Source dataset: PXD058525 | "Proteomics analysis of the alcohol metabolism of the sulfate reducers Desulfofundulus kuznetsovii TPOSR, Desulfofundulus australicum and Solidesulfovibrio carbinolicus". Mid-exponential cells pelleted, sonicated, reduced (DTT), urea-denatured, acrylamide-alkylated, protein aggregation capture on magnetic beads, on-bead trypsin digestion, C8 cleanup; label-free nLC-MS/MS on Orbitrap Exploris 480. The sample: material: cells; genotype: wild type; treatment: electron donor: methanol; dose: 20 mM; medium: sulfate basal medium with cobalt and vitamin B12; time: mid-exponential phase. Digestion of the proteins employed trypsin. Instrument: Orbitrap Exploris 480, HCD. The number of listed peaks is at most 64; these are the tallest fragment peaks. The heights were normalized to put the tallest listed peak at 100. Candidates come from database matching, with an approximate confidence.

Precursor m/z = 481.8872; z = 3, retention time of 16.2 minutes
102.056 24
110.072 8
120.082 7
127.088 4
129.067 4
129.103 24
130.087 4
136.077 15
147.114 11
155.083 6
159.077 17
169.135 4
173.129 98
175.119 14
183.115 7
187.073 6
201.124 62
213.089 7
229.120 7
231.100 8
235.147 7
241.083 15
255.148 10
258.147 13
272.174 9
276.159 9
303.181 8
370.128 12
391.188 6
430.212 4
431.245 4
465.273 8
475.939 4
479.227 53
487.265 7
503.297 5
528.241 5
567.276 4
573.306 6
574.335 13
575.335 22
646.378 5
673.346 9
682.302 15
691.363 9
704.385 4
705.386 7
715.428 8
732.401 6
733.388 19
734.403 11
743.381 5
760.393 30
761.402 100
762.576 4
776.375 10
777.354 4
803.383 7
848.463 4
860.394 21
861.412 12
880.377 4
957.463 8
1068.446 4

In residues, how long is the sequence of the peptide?
Peptide length = 13 residues.

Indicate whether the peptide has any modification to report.
None.

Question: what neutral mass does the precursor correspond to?
1442.640 Da, obtained as 3 × (m/z − 1.00728).

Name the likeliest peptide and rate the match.
EEEVPGGFAHDEK
Certainty: 99%
Not ruled out: none

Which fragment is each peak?
147.11 y1 | 276.16 y2 | 391.19 y3 | 528.24 y4 | 803.38 y7 | 860.39 y8 | 957.46 y9 | 479.23 y9 2+ | 129.10 y1-H2O | 130.09 y1-NH3 | 258.15 y2-H2O | 241.08 b2-H2O | 370.13 b3-H2O | 102.06 a1 | 231.10 a2 | 430.21 PGGFA internal | 567.28 PGGFAH internal | 110.07 imm(H) | 120.08 imm(F)

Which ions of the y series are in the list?
y1, y2, y3, y4, y7, y8 and y9.

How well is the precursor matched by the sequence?
The theoretical value, m/z 481.8844, yields a relative error of +5.8 ppm.

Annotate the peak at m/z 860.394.
That's y8 at m/z 860.394, in other words the last 8 residues (GGFAHDEK), charge 1+.